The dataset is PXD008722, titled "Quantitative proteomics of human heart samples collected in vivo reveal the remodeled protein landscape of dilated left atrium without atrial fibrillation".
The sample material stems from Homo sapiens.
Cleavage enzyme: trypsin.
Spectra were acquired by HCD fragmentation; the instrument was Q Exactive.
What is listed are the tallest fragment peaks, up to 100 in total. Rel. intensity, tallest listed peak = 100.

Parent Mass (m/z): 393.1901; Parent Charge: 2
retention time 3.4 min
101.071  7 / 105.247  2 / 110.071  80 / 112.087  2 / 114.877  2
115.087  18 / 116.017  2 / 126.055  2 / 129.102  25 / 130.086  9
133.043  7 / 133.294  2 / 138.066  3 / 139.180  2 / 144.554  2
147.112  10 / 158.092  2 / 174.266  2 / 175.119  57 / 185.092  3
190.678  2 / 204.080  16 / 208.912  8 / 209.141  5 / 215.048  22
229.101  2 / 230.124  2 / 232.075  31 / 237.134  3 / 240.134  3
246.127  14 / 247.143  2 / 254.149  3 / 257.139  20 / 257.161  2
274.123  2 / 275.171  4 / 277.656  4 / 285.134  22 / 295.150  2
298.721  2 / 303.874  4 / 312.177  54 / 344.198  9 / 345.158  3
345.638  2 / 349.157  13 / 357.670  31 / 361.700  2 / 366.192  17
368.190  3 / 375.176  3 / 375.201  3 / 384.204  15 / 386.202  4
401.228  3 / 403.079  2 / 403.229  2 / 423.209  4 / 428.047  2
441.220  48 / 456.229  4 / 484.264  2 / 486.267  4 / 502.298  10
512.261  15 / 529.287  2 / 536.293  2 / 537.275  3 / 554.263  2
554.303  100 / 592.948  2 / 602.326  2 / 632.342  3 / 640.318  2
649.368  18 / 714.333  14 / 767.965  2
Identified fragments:
110.071	immonium H
112.087	immonium R-NH3
158.092	y1-NH3
175.119	y1
246.127	a3
274.123	b3
295.150	y2-NH3
312.177	y2
345.158	b4
423.209	y3-H2O
441.220	y3
512.261	y4
Potential peptides:
  MAAAEHR, probability 70%
  AMAAEHR, probability 10%
The peaks leave doubt about the order of one residue pair.